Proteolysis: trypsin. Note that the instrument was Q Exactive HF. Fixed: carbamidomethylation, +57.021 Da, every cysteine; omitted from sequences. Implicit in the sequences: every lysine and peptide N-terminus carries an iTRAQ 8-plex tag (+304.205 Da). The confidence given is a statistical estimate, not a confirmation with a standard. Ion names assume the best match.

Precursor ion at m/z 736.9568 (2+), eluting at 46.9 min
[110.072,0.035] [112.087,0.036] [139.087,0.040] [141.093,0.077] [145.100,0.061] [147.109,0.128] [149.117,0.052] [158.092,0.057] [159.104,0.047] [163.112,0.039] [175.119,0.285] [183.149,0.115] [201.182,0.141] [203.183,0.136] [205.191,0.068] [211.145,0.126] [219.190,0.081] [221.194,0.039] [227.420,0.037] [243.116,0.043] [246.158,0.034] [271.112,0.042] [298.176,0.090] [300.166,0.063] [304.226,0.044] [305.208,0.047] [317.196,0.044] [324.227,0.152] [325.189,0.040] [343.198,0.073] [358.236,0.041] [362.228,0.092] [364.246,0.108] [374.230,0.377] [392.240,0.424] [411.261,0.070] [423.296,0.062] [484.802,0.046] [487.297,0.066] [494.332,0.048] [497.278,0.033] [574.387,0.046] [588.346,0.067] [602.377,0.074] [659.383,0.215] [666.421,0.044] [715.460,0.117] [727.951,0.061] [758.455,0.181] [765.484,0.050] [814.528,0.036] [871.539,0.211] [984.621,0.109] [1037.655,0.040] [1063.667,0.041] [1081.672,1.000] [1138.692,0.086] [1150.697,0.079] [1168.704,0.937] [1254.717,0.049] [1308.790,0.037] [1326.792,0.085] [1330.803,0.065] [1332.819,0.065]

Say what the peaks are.
112.087 (imm(R-NH3)) | 158.092 (y1-NH3) | 175.119 (y1) | 183.149 (internal PI-CO) | 211.145 (internal PI) | 246.158 (y2) | 300.166 (y3-NH3) | 317.196 (y3) | 324.227 (internal PIL) | 343.198 (internal VATA) | 364.246 (a1) | 392.240 (b1) | 423.296 (internal PILV) | 487.297 (y5) | 494.332 (internal PILVA) | 574.387 (a3) | 588.346 (y6) | 602.377 (b3) | 659.383 (y7) | 715.460 (b4) | 727.951 (parent-H2O++) | 758.455 (y8) | 814.528 (b5) | 871.539 (y9) | 984.621 (y10) | 1063.667 (y11-H2O) | 1081.672 (y11) | 1138.692 (b9-H2O)

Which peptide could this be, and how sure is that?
{"SPILVATAVAAR": 0.99}

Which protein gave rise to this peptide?
RNA helicase (DDX3X, A0A452G0P2), residues 491 to 502; number of other genes with the same peptide: 1.

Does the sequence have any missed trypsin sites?
The peptide contains none.

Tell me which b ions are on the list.
b1, b3, b4 and b5.

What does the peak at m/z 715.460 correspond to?
The m/z 715.460 peak is b4, meaning the first 4 residues (SPIL), charge 1+.